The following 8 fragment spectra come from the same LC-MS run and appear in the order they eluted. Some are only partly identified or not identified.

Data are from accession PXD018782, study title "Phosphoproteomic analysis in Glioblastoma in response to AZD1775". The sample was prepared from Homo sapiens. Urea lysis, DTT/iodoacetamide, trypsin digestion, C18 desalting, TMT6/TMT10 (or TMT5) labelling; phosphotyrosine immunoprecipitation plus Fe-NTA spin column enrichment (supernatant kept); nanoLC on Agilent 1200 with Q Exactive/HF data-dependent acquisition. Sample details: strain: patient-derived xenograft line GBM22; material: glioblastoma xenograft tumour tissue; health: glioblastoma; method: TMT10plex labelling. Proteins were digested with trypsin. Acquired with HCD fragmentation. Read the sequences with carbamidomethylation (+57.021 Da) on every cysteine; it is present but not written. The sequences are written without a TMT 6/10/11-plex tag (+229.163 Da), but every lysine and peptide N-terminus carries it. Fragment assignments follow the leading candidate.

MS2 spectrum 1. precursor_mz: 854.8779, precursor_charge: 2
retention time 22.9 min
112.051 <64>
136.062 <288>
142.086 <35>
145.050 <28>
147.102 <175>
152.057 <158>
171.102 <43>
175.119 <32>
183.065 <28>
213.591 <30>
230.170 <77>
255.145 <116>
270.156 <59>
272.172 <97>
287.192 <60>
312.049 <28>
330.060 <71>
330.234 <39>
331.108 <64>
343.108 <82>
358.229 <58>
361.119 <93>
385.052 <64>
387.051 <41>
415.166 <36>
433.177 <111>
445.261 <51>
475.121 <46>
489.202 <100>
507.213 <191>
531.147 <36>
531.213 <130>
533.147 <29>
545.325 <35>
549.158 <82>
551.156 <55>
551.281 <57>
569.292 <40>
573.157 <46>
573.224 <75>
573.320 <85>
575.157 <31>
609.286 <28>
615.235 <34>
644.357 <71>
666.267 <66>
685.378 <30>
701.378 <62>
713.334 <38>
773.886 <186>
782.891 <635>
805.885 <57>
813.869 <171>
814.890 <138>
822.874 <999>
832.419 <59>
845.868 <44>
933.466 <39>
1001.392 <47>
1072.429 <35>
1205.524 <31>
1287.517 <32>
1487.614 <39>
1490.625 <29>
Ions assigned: y1 = 175.119, y2 = 272.172, b1 = 287.192, b2 = 358.229, b3 = 445.261, b4 = 573.320, b5 = 644.357, b6 = 701.378, b7 = 832.419, b8 = 933.466, y2-NH3 = 255.145, y9-CH4SO = 1001.392, y10-CH4SO = 1072.429, y12-CH4SO = 1287.517, a2 = 330.234, a4 = 545.325, p-H3PO4²⁺ = 805.885, p-CH4SO²⁺ = 822.874, p-H2O²⁺ = 845.868, intact tag = 230.170
Candidate: GASQAGMTGY(+79.97)GM(+15.99)PR
How sure: 90%
Competing matches: none close
Share of listed intensity explained: 35%
Bond coverage: 10 of 13
Neutral mass: 1707.741 Da

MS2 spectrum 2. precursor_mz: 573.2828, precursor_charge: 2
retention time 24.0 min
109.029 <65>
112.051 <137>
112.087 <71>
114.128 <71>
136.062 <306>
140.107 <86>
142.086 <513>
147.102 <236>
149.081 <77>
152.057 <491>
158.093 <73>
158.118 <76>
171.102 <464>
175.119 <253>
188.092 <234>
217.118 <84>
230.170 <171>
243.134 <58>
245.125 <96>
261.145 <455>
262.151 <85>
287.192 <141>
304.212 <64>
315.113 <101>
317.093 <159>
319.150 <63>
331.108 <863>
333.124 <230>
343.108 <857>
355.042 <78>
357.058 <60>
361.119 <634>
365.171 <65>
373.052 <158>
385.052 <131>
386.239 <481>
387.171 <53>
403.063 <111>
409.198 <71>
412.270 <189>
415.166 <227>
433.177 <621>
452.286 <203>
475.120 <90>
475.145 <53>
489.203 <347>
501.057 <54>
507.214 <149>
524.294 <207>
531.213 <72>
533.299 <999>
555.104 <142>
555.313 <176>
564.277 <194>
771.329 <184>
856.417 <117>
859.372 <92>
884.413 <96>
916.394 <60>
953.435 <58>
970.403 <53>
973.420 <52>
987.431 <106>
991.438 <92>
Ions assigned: y1 = 175.119, y2 = 262.151, y7 = 859.372, b1 = 287.192, b5 = 771.329, b6 = 884.413, y1-NH3 = 158.093, y2-NH3 = 245.125, b7-H2O = 953.435, a6 = 856.417, p-H3PO4²⁺ = 524.294, p-H2O²⁺ = 564.277, imm. R-NH3 = 112.087, intact tag = 230.170
Candidate: GPSY(+79.97)GLSR
How sure: 90%
Competing matches: none close
Share of listed intensity explained: 14%
Bond coverage: 4 of 7
Species: Homo sapiens
Neutral mass: 1144.551 Da

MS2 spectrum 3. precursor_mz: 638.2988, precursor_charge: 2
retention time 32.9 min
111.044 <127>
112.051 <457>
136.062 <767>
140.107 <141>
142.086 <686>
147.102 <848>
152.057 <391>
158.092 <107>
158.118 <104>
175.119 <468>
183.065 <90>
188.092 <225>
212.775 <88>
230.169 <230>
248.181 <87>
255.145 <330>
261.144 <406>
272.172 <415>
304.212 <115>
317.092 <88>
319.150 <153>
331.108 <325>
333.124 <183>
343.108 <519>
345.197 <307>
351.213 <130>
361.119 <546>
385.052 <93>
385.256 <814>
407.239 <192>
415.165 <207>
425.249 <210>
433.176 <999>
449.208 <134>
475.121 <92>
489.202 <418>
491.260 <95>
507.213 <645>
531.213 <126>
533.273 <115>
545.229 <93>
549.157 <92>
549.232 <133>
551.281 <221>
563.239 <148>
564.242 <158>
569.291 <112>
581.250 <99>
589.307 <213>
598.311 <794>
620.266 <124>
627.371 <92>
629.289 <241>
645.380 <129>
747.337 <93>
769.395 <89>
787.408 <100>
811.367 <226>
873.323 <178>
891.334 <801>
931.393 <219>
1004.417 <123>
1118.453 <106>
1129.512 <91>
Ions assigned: y1 = 175.119, y2 = 272.172, y3 = 385.256, y7 = 931.393, b1 = 345.197, b3 = 533.273, b5 = 891.334, b6 = 1004.417, y1-NH3 = 158.092, y2-NH3 = 255.145, b5-H2O = 873.323, p-H3PO4²⁺ = 589.307, p-H2O²⁺ = 629.289, intact tag = 230.169
Candidate: DSTY(+79.97)DLPR
How sure: 99%
Competing matches: none close
Share of listed intensity explained: 27%
Bond coverage: 5 of 7
Species: Homo sapiens
Neutral mass: 1274.583 Da

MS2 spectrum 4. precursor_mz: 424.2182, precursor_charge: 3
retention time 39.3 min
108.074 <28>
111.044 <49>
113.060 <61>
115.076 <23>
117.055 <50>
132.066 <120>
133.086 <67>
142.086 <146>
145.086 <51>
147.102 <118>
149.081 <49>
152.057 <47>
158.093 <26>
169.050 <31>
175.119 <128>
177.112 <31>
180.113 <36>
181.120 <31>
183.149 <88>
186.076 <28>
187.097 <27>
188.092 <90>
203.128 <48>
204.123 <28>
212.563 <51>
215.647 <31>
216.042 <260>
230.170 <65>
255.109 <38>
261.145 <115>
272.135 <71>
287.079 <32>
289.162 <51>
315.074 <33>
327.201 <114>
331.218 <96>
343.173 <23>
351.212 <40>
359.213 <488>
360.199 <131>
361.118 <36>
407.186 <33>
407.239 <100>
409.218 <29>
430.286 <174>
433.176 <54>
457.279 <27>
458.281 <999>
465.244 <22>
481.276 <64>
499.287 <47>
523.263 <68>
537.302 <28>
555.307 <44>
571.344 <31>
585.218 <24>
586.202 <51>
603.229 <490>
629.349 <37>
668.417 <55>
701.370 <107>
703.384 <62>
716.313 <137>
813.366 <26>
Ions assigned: y1 = 175.119, y2 = 289.162, y2²⁺ = 145.086, y3 = 360.199, y4 = 603.229, y5 = 716.313, y6 = 813.366, y6²⁺ = 407.186, b1 = 359.213, b2 = 458.281, b4 = 668.417, y1-NH3 = 158.093, y2-NH3 = 272.135, y3-NH3 = 343.173, y4-H2O = 585.218, y4-NH3 = 586.202, a1 = 331.218, a2 = 430.286, int Y(+79.97)A-CO = 287.079, int Y(+79.97)A = 315.074, imm. Y(ph) = 216.042, intact tag = 230.170
Candidate: EVPIY(+79.97)ANR
How sure: 99%
Competing matches: none close
Share of listed intensity explained: 60%
Bond coverage: 7 of 7
Species: Homo sapiens
Neutral mass: 1269.633 Da

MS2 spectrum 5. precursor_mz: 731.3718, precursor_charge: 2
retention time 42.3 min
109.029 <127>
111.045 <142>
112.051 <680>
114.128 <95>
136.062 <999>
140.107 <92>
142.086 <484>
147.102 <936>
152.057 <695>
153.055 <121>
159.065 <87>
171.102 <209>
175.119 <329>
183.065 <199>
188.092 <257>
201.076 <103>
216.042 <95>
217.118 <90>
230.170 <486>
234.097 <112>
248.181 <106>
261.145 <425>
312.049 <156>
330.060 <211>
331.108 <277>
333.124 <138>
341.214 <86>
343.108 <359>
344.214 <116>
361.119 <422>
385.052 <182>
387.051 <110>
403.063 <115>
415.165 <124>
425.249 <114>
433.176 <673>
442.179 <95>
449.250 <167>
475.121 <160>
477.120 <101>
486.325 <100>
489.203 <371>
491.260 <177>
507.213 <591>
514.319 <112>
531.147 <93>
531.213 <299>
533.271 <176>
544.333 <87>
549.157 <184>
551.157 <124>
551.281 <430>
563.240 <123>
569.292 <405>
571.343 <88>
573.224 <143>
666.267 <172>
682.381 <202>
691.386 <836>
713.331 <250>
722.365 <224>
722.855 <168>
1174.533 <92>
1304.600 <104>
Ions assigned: y1 = 175.119, b1 = 344.214, b3 = 514.319, b9 = 1174.533, a3 = 486.325, p-H3PO4²⁺ = 682.381, p-H2O²⁺ = 722.365, p-NH3²⁺ = 722.855, imm. Y(ph) = 216.042, intact tag = 230.170
Candidate: NGLTSTY(+79.97)AGIR
How sure: 75%
Competing matches: NGLTS(+79.97)TYAGIR [5%]; NGLT(+79.97)STYAGIR [5%]
The fragments leave the site open.
Species: Homo sapiens
Neutral mass: 1460.729 Da

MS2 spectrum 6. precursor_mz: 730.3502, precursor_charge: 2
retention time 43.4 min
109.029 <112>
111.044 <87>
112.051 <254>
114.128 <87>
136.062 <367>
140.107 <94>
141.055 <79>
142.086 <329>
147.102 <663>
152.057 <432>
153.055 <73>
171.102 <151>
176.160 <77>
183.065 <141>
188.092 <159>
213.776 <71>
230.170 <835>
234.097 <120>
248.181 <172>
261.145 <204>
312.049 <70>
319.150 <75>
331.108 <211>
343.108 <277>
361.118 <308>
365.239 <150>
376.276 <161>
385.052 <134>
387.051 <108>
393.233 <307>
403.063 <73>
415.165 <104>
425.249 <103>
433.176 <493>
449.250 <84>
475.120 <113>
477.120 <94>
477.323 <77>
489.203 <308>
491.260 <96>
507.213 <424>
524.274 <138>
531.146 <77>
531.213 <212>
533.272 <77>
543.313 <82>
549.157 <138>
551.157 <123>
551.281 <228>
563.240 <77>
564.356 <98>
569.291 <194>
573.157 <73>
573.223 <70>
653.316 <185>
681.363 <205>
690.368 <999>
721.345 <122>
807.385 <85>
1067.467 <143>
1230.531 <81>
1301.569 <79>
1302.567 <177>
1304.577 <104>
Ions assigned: y1 = 376.276, y2 = 477.323, y3 = 564.356, y4 = 807.385, y6 = 1067.467, b1 = 393.233, b2 = 524.274, b3 = 653.316, a1 = 365.239, p-H3PO4²⁺ = 681.363, p-H2O²⁺ = 721.345, intact tag = 230.170
Candidate: YMEY(+79.97)STK
How sure: 90%
Competing matches: none close
Share of listed intensity explained: 21%
Bond coverage: 6 of 6
Species: Homo sapiens
Neutral mass: 1458.686 Da

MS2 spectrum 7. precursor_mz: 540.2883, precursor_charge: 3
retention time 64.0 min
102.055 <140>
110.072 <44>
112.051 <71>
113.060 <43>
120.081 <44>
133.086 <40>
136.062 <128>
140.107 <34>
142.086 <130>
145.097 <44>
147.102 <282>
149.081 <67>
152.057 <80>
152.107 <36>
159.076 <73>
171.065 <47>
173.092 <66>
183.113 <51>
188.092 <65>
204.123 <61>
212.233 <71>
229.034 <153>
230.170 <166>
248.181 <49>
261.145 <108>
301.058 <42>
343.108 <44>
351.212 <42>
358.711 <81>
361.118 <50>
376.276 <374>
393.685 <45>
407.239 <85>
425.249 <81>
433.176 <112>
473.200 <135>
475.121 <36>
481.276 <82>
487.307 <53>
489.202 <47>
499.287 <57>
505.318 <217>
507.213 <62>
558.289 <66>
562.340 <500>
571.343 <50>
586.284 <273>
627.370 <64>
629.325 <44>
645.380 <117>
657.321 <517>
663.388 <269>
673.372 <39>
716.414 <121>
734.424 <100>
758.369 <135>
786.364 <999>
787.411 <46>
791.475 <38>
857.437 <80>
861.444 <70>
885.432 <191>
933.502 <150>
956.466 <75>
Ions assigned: y1 = 376.276, y2 = 505.318, y3 = 562.340, y4 = 663.388, y5 = 734.424, b1 = 473.200, b2 = 586.284, b3 = 657.321, b4 = 786.364, b5 = 885.432, b6 = 956.466, y2-H2O = 487.307, y4-H2O = 645.380, y5-H2O = 716.414, y5-H2O²⁺ = 358.711, a2 = 558.289, a3 = 629.325, a4 = 758.369, a5 = 857.437, int AT-CO = 145.097, int TG = 159.076, int AT = 173.092, imm. E = 102.055, intact tag = 230.170
Candidate: Y(+79.97)LAEVATGEK
How sure: 99%
Competing matches: none close
Share of listed intensity explained: 63%
Bond coverage: 9 of 9
Species: Homo sapiens
Neutral mass: 1617.843 Da

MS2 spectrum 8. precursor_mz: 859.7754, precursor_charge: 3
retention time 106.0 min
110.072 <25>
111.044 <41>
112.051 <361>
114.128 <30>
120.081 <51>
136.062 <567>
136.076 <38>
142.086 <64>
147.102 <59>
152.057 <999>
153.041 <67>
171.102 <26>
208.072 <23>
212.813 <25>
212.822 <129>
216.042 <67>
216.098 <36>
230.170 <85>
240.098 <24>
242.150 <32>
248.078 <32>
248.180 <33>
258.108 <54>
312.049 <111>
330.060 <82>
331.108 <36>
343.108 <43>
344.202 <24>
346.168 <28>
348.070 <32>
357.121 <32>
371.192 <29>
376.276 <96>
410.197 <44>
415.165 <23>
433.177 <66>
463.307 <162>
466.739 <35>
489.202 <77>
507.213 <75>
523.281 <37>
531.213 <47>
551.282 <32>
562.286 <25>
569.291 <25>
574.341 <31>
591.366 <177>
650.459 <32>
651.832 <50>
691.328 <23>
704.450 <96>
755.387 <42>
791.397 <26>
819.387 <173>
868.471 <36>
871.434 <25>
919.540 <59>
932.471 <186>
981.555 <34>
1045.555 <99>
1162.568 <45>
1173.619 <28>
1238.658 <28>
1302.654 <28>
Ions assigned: y1 = 376.276, y2 = 463.307, y3 = 591.366, y4 = 704.450, y6 = 919.540, y7 = 1162.568, b3 = 562.286, b4 = 691.328, b5 = 819.387, b6 = 932.471, b7 = 1045.555, b8 = 1173.619, b9 = 1302.654, y3-NH3 = 574.341, b5-CH4SO = 755.387, b6-CH4SO = 868.471, b7-CH4SO = 981.555, b9-CH4SO = 1238.658, a5 = 791.397, int EQI = 371.192, imm. Y = 136.076, imm. Y(ph) = 216.042, intact tag = 230.170
Candidate: NM(+15.99)AEQIIQEIY(+79.97)SQIQSK
How sure: 99%
Competing matches: none close
Share of listed intensity explained: 31%
Bond coverage: 13 of 16
Species: Homo sapiens
Neutral mass: 2576.304 Da